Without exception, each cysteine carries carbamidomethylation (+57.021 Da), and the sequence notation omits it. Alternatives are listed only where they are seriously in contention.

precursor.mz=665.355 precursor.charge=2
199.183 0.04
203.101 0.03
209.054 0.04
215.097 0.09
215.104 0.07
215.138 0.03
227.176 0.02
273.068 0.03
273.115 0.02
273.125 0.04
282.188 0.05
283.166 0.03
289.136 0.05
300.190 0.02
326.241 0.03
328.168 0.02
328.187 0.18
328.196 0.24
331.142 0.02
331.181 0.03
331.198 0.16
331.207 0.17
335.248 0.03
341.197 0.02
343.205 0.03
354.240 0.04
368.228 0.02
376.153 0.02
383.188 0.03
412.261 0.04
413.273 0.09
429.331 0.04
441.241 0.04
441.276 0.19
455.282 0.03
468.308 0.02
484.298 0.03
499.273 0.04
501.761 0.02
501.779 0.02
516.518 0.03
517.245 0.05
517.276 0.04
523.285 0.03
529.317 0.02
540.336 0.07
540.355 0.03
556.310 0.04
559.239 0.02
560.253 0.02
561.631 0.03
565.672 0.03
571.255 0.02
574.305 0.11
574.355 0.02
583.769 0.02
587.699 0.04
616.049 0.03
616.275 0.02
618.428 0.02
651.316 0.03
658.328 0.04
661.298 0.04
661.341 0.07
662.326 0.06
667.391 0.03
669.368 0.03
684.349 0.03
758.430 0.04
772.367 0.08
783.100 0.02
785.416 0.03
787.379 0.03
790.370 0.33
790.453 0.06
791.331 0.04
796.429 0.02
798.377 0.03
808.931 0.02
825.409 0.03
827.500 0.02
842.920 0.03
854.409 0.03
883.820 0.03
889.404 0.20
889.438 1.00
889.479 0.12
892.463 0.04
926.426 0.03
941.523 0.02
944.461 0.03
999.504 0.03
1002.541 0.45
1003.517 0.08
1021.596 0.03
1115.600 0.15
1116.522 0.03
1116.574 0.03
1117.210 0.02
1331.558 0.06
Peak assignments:
ion	m/z
y3	331.20
y4	517.28
y5	574.31
y6	661.34
y7	790.37
y8	889.44
y9	1002.54
y9^2	501.76
y10	1115.60
b2	215.10
b3	328.19
b4	441.28
b5	540.34
b9	999.50
y4-H2O	499.27
y7-H2O	772.37
a3	300.19
a4	413.27
int LI	227.18
int VLI	326.24
int SGW	331.14
Assignment: DVLIVESGWPSK
Probability: 99%
Close rivals: -
Molecular formula: C61H96N14O19
Theoretical neutral mass: 1328.6976 Da
Bond coverage: 8 of 11
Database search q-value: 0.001
Neutral mass: 1328.695 Da

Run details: Peptides were generated by digestion with trypsin. Note that the data were acquired on autoflex with CID fragmentation.